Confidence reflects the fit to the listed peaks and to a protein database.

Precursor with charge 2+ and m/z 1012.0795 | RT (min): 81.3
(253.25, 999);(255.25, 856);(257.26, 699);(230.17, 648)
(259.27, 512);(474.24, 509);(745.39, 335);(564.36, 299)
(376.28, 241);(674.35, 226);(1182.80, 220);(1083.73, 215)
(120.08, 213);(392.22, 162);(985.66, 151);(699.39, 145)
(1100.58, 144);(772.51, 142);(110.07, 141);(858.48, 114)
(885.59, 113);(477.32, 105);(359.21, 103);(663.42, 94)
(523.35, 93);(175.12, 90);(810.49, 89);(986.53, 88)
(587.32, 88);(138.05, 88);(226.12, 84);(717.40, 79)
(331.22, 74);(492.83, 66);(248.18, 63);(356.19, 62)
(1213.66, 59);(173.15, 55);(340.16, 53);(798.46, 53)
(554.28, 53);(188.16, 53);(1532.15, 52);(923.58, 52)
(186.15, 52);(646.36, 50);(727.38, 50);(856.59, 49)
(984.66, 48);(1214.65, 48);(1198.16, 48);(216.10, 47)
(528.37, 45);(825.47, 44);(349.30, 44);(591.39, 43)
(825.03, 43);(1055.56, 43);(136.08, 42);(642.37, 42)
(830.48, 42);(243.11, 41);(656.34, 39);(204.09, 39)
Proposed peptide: (+229.16)-EDLSALQNLFVSTK(+229.16)
Match confidence: near certain, 99%
Lower-ranked matches: none
Elemental formula: C85[13C]8H153N19[15N]2O28; Mass error: +2.0 ppm
Peak annotations:
(253.25, 999) = unknown;(255.25, 856) = unknown;(257.26, 699) = unknown;(230.17, 648) = whole tag
(259.27, 512) = unknown;(474.24, 509) = b2;(745.39, 335) = b5;(564.36, 299) = y3
(376.28, 241) = y1;(674.35, 226) = b4;(1182.80, 220) = unknown;(1083.73, 215) = unknown
(120.08, 213) = Imm-F;(392.22, 162) = unknown;(985.66, 151) = unknown;(699.39, 145) = unknown
(1100.58, 144) = b8;(772.51, 142) = unknown;(110.07, 141) = unknown;(858.48, 114) = b6
(885.59, 113) = unknown;(477.32, 105) = y2;(359.21, 103) = b1;(663.42, 94) = y4
(523.35, 93) = unknown;(175.12, 90) = unknown;(810.49, 89) = y5;(986.53, 88) = b7
(587.32, 88) = b3;(138.05, 88) = unknown;(226.12, 84) = unknown;(717.40, 79) = a5
(331.22, 74) = a1;(492.83, 66) = unknown;(248.18, 63) = unknown;(356.19, 62) = internal-LQN
(1213.66, 59) = b9;(173.15, 55) = unknown;(340.16, 53) = unknown;(798.46, 53) = unknown
(554.28, 53) = unknown;(188.16, 53) = unknown;(1532.15, 52) = unknown;(923.58, 52) = y6
(186.15, 52) = unknown;(646.36, 50) = a4;(727.38, 50) = b5-H2O;(856.59, 49) = unknown
(984.66, 48) = unknown;(1214.65, 48) = unknown;(1198.16, 48) = unknown;(216.10, 47) = unknown
(528.37, 45) = unknown;(825.47, 44) = unknown;(349.30, 44) = unknown;(591.39, 43) = unknown
(825.03, 43) = unknown;(1055.56, 43) = unknown;(136.08, 42) = unknown;(642.37, 42) = unknown
(830.48, 42) = a6;(243.11, 41) = unknown;(656.34, 39) = b4-H2O;(204.09, 39) = unknown

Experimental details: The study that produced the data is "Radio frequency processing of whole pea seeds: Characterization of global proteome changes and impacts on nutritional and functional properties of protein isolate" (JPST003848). Derived from Lathyrus oleraceus subsp. oleraceus. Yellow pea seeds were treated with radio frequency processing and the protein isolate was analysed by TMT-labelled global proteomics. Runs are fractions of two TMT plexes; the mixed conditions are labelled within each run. Experimental condition: material: seed protein isolate. Proteins were digested with trypsin. The mass spectrometer used for acquisition was Q Exactive.